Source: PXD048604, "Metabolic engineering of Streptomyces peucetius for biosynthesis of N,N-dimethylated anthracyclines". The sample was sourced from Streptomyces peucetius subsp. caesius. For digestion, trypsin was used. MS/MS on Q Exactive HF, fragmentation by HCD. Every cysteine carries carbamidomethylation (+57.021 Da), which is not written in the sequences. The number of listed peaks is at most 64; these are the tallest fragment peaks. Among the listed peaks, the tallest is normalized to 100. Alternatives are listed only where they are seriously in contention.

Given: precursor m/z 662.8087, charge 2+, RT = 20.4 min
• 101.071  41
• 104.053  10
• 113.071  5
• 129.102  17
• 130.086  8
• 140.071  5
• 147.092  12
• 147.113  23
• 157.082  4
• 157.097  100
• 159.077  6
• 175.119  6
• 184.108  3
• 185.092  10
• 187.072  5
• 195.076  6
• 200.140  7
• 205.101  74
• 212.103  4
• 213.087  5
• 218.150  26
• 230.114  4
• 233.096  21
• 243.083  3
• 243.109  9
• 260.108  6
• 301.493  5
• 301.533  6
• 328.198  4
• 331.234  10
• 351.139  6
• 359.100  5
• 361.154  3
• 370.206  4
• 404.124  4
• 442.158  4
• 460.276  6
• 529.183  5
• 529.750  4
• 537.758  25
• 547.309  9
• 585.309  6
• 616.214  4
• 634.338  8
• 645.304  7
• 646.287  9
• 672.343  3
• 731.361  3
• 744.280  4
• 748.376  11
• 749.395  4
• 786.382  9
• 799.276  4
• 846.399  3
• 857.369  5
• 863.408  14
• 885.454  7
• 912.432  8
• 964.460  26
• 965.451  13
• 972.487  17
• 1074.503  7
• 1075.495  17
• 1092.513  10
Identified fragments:
147.11  y1 +K
218.15  y2 +A
331.23  y3 +I
460.28  y4 +E
547.31  y5 +S
634.34  y6 +S
748.38  y7 +N
863.41  y8 +D
964.46  y9 +T
1092.51  y10 +Q
233.10  b2 +TM
361.15  b3 +Q
129.10  y1-H2O
130.09  y1-NH3
200.14  y2-H2O
731.36  y7-NH3
1074.50  y10-H2O
1075.50  y10-NH3
537.76  y10-H2O^2
205.10  a2
212.10  internal-QT-H2O
230.11  internal-QT
260.11  internal-MQ
101.07  Q immonium
104.05  M immonium
Candidate peptides:
- TMQTDNSSEIAK 0.99
Modified residues: none | Mass error: +3.9 ppm | Intensity explained: 55% | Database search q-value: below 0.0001 | Source protein: Penicillin acylase family protein (OGH68_15010, A0ABY6I9K5) | Location: 632-643 | Protein's organism: Streptomyces peucetius | Precursor neutral mass: 1323.603 Da